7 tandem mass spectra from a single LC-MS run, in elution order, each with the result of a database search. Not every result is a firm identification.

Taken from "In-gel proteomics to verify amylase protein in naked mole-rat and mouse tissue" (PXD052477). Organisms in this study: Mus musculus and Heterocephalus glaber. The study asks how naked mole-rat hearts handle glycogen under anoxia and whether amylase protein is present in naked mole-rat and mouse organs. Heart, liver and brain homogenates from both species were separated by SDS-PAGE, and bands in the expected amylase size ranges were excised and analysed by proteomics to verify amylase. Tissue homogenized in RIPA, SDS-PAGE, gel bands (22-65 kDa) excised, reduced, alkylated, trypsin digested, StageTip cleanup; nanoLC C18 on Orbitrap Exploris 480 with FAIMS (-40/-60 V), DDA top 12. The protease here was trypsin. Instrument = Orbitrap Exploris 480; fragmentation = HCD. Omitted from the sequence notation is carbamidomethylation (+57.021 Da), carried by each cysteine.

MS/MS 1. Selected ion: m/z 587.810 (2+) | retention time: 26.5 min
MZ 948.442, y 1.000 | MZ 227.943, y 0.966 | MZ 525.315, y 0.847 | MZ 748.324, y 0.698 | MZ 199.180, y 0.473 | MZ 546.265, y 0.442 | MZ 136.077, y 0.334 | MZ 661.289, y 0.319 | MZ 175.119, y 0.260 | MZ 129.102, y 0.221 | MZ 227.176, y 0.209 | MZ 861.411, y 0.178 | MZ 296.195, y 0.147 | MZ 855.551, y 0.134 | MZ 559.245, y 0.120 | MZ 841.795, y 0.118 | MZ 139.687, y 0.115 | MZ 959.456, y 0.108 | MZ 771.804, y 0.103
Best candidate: IISISN[Deamidated]GGQER (firm, 99%)
Monoisotopic mass: 1173.5990 Da; Cleavages seen: 6 of 10
Annotation: 175.119 [y1]; 546.265 [y5]; 661.289 [y6]; 748.324 [y7]; 861.411 [y8]; 948.442 [y9]; 227.176 [b2]; 296.195 [b3-18]; 199.180 [a2]

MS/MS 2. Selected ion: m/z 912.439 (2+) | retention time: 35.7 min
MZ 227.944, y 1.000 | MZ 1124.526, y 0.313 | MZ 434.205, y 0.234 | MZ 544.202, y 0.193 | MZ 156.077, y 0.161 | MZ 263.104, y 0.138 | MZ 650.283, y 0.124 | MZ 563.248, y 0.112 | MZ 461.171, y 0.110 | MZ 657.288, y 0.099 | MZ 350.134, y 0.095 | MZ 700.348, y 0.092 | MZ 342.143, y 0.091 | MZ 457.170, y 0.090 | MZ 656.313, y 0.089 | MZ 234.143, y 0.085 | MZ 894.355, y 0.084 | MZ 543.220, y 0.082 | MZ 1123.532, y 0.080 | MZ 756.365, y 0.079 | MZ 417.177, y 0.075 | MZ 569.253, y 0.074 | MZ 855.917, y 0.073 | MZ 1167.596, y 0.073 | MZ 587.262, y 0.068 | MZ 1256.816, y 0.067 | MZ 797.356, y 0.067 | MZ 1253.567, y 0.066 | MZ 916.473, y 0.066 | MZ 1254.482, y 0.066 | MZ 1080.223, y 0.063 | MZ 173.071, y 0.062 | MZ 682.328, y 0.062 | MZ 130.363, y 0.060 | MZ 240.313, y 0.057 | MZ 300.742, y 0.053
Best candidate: LPTTGTEPEAAVISN[Deamidated]GEH (good, 90%)
Monoisotopic mass: 1822.8585 Da; Cleavages seen: 7 of 17
Annotation: 156.077 [y1]; 342.143 [y3]; 457.170 [y4]; 544.202 [y5]; 657.288 [y6]; 1124.526 [y11]; 1253.567 [y12]; 700.348 [b7]; 1167.596 [b12]

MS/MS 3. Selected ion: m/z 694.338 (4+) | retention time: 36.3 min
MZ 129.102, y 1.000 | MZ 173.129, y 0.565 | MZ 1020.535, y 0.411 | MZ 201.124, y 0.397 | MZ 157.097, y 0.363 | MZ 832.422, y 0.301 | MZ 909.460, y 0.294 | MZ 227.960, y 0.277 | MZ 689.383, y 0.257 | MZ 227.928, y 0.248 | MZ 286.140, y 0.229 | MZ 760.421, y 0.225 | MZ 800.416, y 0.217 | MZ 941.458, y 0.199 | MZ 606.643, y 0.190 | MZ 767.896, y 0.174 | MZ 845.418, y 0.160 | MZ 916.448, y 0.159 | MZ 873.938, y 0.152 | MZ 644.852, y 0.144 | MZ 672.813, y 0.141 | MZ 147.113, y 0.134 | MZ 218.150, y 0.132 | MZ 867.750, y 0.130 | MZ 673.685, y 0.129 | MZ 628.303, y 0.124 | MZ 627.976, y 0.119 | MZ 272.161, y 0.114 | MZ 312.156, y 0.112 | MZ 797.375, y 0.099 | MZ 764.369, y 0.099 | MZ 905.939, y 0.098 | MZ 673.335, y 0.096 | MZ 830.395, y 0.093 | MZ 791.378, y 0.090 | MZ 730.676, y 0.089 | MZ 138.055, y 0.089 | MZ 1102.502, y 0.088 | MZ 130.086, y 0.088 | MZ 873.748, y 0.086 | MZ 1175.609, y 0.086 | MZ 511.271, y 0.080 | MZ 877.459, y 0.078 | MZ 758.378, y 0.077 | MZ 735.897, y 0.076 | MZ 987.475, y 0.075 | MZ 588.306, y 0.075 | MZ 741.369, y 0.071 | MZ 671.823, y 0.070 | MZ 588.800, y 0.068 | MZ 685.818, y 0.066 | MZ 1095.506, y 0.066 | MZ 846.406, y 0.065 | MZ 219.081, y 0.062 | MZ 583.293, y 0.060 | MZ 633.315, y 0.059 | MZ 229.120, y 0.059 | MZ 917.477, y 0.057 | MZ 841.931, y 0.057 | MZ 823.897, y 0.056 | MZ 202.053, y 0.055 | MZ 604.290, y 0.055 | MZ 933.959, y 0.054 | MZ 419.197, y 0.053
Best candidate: GVEVTVGHEQEEGGKW[Dioxidation]PYAGTAEAIK (speculative, 35%)
Annotation: 147.113 [y1]; 689.383 [y7]; 760.421 [y8]; 1020.535 [y10]; 1095.506 [y20^2+]; 730.676 [y20^3+]; 797.375 [y22^3+]; 830.395 [y23^3+]; 157.097 [b2]; 286.140 [b3]; 130.086 [y1-17]; 129.102 [a2]

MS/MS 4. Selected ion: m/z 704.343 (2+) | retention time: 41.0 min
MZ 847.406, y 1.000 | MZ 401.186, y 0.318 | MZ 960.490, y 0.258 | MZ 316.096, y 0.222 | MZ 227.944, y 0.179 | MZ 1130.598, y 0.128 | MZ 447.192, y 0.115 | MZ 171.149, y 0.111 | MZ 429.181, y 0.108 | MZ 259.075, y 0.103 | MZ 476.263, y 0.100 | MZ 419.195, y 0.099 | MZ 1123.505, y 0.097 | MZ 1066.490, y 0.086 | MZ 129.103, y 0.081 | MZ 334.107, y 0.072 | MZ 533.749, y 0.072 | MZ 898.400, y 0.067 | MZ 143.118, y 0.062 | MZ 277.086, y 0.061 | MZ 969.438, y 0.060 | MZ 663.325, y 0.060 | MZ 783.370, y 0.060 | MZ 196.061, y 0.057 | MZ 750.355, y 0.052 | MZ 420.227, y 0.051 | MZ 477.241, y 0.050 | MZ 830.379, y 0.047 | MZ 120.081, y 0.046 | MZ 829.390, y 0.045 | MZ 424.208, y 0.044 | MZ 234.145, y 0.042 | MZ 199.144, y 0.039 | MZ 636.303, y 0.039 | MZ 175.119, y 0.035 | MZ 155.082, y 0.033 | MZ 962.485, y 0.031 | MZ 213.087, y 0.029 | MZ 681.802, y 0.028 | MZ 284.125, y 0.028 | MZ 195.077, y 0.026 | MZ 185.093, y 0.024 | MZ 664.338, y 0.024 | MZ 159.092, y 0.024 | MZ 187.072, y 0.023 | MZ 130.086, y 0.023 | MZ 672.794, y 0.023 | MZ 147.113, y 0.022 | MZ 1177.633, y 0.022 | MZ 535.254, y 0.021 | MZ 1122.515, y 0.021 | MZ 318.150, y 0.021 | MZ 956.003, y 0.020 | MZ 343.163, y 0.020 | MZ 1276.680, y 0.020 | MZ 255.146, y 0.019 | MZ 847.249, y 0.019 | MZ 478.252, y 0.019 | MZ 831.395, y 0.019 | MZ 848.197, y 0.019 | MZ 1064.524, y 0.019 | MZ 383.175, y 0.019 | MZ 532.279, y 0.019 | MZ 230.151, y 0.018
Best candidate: EM[Oxidation]GIIPSWGGTSR picked at isotope +1 (firm, 99%)
Monoisotopic mass: 1405.6660 Da; Cleavages seen: 8 of 12
Annotation: 175.119 [y1]; 477.241 [y5]; 663.325 [y6]; 750.355 [y7]; 847.406 [y8]; 424.208 [y8^2+]; 960.490 [y9]; 1130.598 [y11]; 277.086 [b2]; 334.107 [b3]; 447.192 [b4]; 829.390 [y8-18]; 830.379 [y8-17]; 213.087 [b2-64]; 259.075 [b2-18]; 316.096 [b3-18]; 429.181 [b4-18]; 419.195 [a4]; 185.093 [int PS]; 318.150 [int M[Oxidation]GI]; 159.092 [immonium W]

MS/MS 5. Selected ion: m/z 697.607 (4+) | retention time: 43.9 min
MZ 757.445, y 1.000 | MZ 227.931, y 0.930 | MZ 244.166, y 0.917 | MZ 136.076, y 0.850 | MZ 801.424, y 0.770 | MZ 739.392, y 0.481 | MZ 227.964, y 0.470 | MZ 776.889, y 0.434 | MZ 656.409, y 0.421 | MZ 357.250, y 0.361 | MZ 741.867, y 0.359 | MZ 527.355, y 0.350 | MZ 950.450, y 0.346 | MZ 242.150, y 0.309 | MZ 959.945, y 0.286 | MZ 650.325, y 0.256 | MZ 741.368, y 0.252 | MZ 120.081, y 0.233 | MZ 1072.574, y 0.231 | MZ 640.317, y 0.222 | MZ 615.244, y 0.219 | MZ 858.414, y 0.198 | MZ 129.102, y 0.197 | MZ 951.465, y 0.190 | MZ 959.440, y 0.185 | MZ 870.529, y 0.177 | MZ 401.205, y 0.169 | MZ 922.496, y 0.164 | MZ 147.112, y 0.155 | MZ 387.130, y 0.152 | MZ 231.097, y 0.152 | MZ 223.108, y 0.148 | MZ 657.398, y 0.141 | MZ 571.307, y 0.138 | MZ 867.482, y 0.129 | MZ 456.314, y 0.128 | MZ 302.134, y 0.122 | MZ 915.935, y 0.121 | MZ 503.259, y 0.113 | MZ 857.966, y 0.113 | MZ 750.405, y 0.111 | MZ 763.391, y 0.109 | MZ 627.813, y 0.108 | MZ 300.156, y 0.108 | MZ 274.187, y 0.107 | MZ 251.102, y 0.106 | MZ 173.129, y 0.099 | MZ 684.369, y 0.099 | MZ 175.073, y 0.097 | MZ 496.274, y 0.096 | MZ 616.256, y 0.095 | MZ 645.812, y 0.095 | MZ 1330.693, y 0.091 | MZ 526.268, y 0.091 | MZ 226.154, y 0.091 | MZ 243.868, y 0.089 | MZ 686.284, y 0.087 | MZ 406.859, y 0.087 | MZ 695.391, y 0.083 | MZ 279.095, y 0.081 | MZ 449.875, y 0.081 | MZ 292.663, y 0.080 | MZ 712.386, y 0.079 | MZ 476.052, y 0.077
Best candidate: IQFHNVKPECLDAYN[Deamidated]SLTEAVLPK (firm, 98%)
Monoisotopic mass: 2786.3949 Da; Cleavages seen: 17 of 23
Annotation: 147.112 [y1]; 244.166 [y2]; 357.250 [y3]; 456.314 [y4]; 527.355 [y5]; 656.409 [y6]; 757.445 [y7]; 870.529 [y8]; 1072.574 [y10]; 242.150 [b2]; 526.268 [b4]; 640.317 [b5]; 739.392 [b6]; 867.482 [b7]; 741.368 [b12^2+]; 776.889 [b13^2+]; 858.414 [b14^2+]; 915.935 [b15^2+]; 959.440 [b16^2+]; 129.102 [y1-18]; 226.154 [y2-18]; 950.450 [b16-18^2+]; 231.097 [int TE]; 300.156 [int LDA]; 302.134 [int TEA]; 387.130 [int PEC]; 401.205 [int TEAV]; 615.244 [int PECLD]; 686.284 [int PECLDA]; 120.081 [immonium F]; 136.076 [immonium Y]; 741.867 [b12^2+ M+1]; 959.945 [b16^2+ M+1]

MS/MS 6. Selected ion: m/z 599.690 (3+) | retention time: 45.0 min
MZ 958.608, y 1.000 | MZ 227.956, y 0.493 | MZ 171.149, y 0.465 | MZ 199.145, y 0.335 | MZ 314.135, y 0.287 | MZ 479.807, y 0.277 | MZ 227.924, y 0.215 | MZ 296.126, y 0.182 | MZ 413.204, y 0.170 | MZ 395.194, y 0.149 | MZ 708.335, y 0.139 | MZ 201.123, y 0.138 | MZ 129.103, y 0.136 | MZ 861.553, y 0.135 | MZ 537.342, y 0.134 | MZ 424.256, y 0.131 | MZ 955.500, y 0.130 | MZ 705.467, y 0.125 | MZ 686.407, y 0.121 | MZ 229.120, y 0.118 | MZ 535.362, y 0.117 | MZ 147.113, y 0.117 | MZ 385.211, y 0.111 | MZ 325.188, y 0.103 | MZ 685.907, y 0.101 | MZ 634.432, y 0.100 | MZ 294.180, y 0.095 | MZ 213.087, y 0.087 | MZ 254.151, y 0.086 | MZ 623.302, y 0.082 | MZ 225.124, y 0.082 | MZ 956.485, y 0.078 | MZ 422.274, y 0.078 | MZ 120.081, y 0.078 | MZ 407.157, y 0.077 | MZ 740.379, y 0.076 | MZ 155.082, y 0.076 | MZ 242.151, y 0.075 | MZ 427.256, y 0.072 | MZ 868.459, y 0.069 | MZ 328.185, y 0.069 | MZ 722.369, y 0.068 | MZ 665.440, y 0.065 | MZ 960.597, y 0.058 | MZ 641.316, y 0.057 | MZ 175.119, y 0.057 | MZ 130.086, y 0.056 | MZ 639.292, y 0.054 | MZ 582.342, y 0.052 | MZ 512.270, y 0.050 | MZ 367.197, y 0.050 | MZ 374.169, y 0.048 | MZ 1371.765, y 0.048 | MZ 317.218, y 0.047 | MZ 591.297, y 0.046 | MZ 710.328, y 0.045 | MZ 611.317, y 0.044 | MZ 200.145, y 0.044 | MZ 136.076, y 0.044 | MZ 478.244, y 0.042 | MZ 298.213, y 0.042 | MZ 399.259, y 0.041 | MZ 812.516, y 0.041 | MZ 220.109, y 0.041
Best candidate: VVVEPN[Deamidated]TVPGVAVIKFK (good, 90%)
Monoisotopic mass: 1796.0448 Da; Cleavages seen: 12 of 16
Annotation: 147.113 [y1]; 294.180 [y2]; 422.274 [y3]; 535.362 [y4]; 634.432 [y5]; 705.467 [y6]; 861.553 [y8]; 958.608 [y9]; 479.807 [y9^2+]; 685.907 [y13^2+]; 199.145 [b2]; 298.213 [b3]; 427.256 [b4]; 740.379 [b7]; 129.103 [y1-18]; 130.086 [y1-17]; 722.369 [b7-18]; 171.149 [a2]; 399.259 [a4]; 155.082 [int PG]; 201.123 [int TV]; 213.087 [int PN[Deamidated]]; 229.120 [int VE]; 254.151 [int VPG]; 296.126 [int PN[Deamidated]T-18]; 314.135 [int PN[Deamidated]T]; 325.188 [int PGVA]; 328.185 [int VVE]; 413.204 [int PN[Deamidated]TV]; 424.256 [int PGVAV]; 537.342 [int PGVAVI]; 120.081 [immonium F]; 686.407 [y13^2+ M+1]

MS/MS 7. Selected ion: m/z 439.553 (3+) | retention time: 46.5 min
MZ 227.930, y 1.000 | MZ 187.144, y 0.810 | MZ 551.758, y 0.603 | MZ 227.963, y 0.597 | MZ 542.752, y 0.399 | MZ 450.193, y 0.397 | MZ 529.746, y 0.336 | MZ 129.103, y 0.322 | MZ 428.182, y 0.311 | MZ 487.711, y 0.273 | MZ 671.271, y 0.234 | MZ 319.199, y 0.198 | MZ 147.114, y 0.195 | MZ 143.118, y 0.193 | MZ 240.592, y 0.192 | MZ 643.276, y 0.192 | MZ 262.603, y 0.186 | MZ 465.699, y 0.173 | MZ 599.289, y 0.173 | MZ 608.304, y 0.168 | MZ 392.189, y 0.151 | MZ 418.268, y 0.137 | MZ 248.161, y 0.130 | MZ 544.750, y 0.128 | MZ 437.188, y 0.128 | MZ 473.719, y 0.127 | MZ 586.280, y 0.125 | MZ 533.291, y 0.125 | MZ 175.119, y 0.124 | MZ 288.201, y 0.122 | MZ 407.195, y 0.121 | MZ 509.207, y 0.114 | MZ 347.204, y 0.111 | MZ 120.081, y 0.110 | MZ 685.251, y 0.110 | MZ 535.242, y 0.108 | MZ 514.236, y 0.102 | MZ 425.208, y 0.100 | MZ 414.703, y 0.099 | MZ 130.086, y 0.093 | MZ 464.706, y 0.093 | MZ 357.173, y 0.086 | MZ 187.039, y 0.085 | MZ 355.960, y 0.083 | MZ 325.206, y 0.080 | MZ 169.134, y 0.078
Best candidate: TLGVDFIDVATK plus a calcium ion in place of two protons (+37.947 Da), site not determined (good, 90%)
Annotation: 147.114 [y1]; 248.161 [y2]; 319.199 [y3]; 418.268 [y4]; 533.291 [y5]; 473.719 [y8^2+]; 551.758 [y10^2+]; 608.304 [y11^2+]; 671.271 [b6]; 129.103 [y1-18]; 130.086 [y1-17]; 464.706 [y8-18^2+]; 514.236 [y9-18^2+]; 542.752 [y10-18^2+]; 599.289 [y11-18^2+]; 187.144 [a2]; 643.276 [a6]; 120.081 [immonium F]